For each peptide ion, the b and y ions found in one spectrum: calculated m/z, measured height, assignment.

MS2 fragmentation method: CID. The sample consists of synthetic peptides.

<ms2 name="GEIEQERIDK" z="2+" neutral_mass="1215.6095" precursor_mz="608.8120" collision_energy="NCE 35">
<masses>187.071 262.140 300.155 375.224 394.717 429.198 459.238 478.246 515.780 531.325 535.759 557.257 580.301 660.367 686.299 788.426 842.400 917.469 955.484 1030.553 1070.511</masses>
<heights>400 900 800 500 500 600 1600 100 9999 2700 300 400 1300 1700 500 3200 1100 3401 1600 600 3601</heights>
<assignment>"b2" "y2" "b3" "y3" "y6++" "b4" "y7++" "b8++" "y8++" "y4" "b9++" "b5" "y9++" "y5" "b6" "y6" "b7" "y7" "b8" "y8" "b9"</assignment>
</ms2>

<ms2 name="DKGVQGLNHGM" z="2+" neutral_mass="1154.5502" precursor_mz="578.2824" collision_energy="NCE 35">
<masses>207.080 244.129 264.642 286.136 293.153 301.151 314.647 344.139 378.677 400.219 406.717 428.211 456.721 458.182 475.246 503.757 520.769 528.278 571.266 585.299 628.287 698.383 756.346 812.426 855.414 912.436 949.485 1006.506</masses>
<heights>300 1200 200 100 200 800 200 1800 200 1899 500 300 300 2800 3999 6899 9999 2700 1100 200 7402 2199 3000 1600 1400 9101 900 1700</heights>
<assignment>"y2" "b2" "b5++" "y5++" "b6++" "b3" "y6++" "y3" "y7++" "b4" "b8++" "y8++" "y9++" "y4" "b9++" "b10++" "y10++" "b5" "y5" "b6" "y6" "b7" "y7" "b8" "y8" "y9" "b9" "b10"</assignment>
</ms2>

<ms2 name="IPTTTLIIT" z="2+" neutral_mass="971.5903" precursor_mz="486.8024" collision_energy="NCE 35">
<masses>211.144 233.150 312.192 346.234 413.239 459.318 514.287 627.371 740.455 762.461 853.539</masses>
<heights>100 1100 100 5600 600 4299 300 9999 2400 400 5400</heights>
<assignment>"b2" "y2" "b3" "y3" "b4" "y4" "b5" "b6" "b7" "y7" "b8"</assignment>
</ms2>

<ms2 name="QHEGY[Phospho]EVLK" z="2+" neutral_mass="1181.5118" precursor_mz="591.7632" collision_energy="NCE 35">
<masses>260.197 266.125 359.265 395.167 452.189 462.168 488.308 518.710 527.734 695.219 731.338 788.359 824.261 917.402 923.329 1036.414 1054.460</masses>
<heights>1500 1700 1500 1200 200 100 1300 100 3501 100 1300 9999 100 5497 200 800 100</heights>
<assignment>"y2" "b2" "y3" "b3" "b4" "b7++" "y4" "b8++" "y8++" "b5" "y5" "y6" "b6" "y7" "b7" "b8" "y8"</assignment>
</ms2>

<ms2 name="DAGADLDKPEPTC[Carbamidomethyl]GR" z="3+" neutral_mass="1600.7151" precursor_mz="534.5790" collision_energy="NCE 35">
<masses>187.071 244.093 295.639 315.130 408.687 430.157 472.735 493.219 506.733 543.241 586.790 590.271 644.304 658.268 679.822 708.333 786.363 816.367 1012.458</masses>
<heights>600 800 900 1000 700 600 1000 200 600 300 2099 1100 7597 200 1400 9999 300 600 300</heights>
<assignment>"b2" "b3" "y5++" "b4" "y7++" "b5" "y8++" "y4" "b10++" "b6" "y10++" "y5" "y11++" "b7" "y12++" "y13++" "b8" "y7" "b10"</assignment>
</ms2>

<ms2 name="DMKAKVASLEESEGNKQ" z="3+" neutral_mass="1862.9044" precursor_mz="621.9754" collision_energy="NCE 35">
<masses>247.075 275.171 331.659 372.707 375.170 389.214 416.223 446.236 460.701 472.765 517.243 537.287 560.759 574.302 575.278 596.278 601.808 645.324 645.812 662.310 673.370 709.845 738.356 744.407 745.378 791.353 795.377 809.426 831.439 859.425 920.396 944.523 1033.480 1073.566 1120.512 1202.609</masses>
<heights>300 400 100 200 200 200 100 2500 200 500 300 1400 100 400 1000 200 1500 1500 400 2900 400 2500 1000 600 2199 2500 2099 2700 400 9999 1500 700 300 400 200 200</heights>
<assignment>"b2" "y2" "y6++" "b7++" "b3" "y3" "b8++" "y4" "y8++" "b9++" "y9++" "b10++" "y10++" "b5" "y5" "y11++" "b11++" "b12++" "y12++" "y6" "b6" "b13++" "b14++" "b7" "y14++" "y7" "b15++" "y15++" "b8" "b16++" "y8" "b9" "y9" "b10" "y10" "b11"</assignment>
</ms2>